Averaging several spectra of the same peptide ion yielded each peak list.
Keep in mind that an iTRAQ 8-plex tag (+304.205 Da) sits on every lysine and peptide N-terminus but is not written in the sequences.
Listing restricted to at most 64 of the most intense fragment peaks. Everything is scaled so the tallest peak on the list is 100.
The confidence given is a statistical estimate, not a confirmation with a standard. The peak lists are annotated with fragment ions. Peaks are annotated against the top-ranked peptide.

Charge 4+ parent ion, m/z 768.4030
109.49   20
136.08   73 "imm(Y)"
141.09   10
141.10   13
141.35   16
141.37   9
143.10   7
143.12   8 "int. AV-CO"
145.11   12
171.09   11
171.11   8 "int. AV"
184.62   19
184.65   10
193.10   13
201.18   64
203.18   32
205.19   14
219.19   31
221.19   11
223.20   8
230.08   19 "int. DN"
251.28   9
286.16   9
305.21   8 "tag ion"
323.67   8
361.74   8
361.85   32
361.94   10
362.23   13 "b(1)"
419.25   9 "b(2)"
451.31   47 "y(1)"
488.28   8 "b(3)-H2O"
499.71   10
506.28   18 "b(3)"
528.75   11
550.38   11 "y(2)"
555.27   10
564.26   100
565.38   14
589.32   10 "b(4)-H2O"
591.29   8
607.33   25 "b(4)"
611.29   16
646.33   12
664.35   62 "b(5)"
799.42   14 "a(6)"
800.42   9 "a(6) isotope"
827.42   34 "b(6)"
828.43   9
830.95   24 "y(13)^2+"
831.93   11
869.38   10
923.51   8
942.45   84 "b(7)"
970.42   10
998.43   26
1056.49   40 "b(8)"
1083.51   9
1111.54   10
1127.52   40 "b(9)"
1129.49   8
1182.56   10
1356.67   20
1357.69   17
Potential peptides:
1) GGSTGYDNAVALPAGGRGDEEELVK, 0.99
Molecular formula: C117[13C]14H212N36[15N]2O46 | Calculated mass: 3069.5828 Da | Bond coverage: 12 of 24

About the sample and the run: Sampled organism(s): Arabidopsis thaliana. Fragmentation | HCD.